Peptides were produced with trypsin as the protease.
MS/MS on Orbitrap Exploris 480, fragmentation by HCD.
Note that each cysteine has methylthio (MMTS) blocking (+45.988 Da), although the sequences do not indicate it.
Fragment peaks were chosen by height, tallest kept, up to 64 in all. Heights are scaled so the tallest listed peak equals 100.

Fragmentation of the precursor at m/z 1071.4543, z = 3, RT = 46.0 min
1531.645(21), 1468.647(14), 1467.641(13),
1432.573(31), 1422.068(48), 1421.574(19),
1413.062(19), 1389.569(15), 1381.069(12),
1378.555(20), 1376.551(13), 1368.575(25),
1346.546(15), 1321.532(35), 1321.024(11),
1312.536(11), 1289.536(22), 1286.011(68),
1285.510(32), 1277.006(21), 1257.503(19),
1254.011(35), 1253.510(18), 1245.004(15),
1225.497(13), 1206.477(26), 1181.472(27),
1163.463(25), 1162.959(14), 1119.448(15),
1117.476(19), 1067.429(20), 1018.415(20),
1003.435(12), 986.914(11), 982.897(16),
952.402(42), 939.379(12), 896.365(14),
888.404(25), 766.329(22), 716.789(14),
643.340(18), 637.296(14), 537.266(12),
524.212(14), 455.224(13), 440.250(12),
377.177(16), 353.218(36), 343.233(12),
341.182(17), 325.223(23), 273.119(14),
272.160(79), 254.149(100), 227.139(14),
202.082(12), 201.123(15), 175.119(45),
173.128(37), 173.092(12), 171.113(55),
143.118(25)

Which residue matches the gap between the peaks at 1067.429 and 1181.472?
Subtraction gives 114.043, which matches the residue mass of asparagine (N) (114.043).

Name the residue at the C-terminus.
Arginine, symbol R.

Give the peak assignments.
a2+: 143.118
b2+: 171.113
AT internal: 173.092
TV-CO internal: 173.128
y1+: 175.119
TV internal: 201.123
SN internal: 202.082
b3-H2O+: 254.149
b3+: 272.160
y2-NH3+: 273.119
b4-H2O+: 353.218
y3+: 377.177
b5-H2O+: 440.250
y4+: 524.212
y5+: 637.296
b7+: 643.340
y13++: 716.789
y8-CH4SO+: 888.404
y18++: 939.379
y8+: 952.402
y19++: 982.897
y9-CH4SO+: 1003.435
y20++: 1018.415
y9+: 1067.429
y10-CH4SO+: 1117.476
y22++: 1119.448
y23++: 1162.959
y10-H2O+: 1163.463
y10+: 1181.472
y24++: 1206.477
y26-CH4SO++: 1253.510
y26-CH4SO++ isotope: 1254.011
y26-NH3++: 1277.006
y26++: 1285.510
y26++ isotope: 1286.011
y27++: 1321.024
y13-CH4SO+: 1368.575
y29-CH4SO++: 1389.569
y29-NH3++: 1413.062
y29++: 1421.574
y29++ isotope: 1422.068
y13+: 1432.573
y14-CH4SO+: 1467.641
y14-CH4SO+ isotope: 1468.647
y14+: 1531.645

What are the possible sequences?
1. VATVSNAGTSSSDASSSGDVGGHNDGEELM[Oxidation]SDR (prob. 99%)

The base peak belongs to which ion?
You are looking at b3-H2O+ at m/z 254.149, which corresponds to the first 3 residues (VAT), charge 1+ after loss of water.

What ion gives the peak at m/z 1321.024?
mz=1321.024; ion=y27++; description=the last 27 residues (AGTSSSDASSSGDVGGHNDGEELMSDR), charge 2+

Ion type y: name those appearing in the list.
y1, y3, y4, y5, y8, y9, y10, y13, y14, y18, y19, y20, y22, y23, y24, y26, y27 and y29.

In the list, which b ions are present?
b2, b3 and b7.